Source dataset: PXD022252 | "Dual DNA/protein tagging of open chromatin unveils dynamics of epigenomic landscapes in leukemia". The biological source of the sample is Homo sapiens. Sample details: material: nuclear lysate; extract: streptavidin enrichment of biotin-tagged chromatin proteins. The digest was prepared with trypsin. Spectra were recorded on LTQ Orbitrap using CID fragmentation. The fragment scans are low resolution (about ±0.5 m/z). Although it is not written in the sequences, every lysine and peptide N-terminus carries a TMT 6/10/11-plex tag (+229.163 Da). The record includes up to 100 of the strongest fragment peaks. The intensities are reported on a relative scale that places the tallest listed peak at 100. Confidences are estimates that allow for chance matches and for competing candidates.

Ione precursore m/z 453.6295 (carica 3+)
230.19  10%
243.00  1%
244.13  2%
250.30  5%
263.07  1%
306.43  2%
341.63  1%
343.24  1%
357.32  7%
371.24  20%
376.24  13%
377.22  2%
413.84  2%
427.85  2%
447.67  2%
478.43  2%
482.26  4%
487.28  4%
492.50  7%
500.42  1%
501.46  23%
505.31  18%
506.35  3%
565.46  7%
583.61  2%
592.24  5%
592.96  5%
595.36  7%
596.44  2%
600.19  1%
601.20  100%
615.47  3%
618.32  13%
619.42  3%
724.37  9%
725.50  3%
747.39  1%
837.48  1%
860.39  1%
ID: LRLELEK
Probability: 0.60
Alternatives: LRIEIEK - 0.40
The I/L forms fit the peaks equally well.
Identified fragments (first sequence):
| m/z | ion |
|---|---|
| 250.30 | b2²⁺ |
| 371.24 | b4²⁺ |
| 376.24 | y1 |
| 377.22 | y1 13C |
| 427.85 | b5²⁺ |
| 447.67 | prec-H2O³⁺ |
| 482.26 | b2-NH3 |
| 487.28 | y2-H2O |
| 492.50 | b6²⁺ |
| 505.31 | y2 |
| 506.35 | y2 13C |
| 595.36 | b3-NH3 |
| 596.44 | b3-NH3 13C |
| 601.20 | y3-NH3 |
| 618.32 | y3 |
| 619.42 | y3 13C |
| 724.37 | b4-NH3 |
| 725.50 | b4-NH3 13C |
| 747.39 | y4 |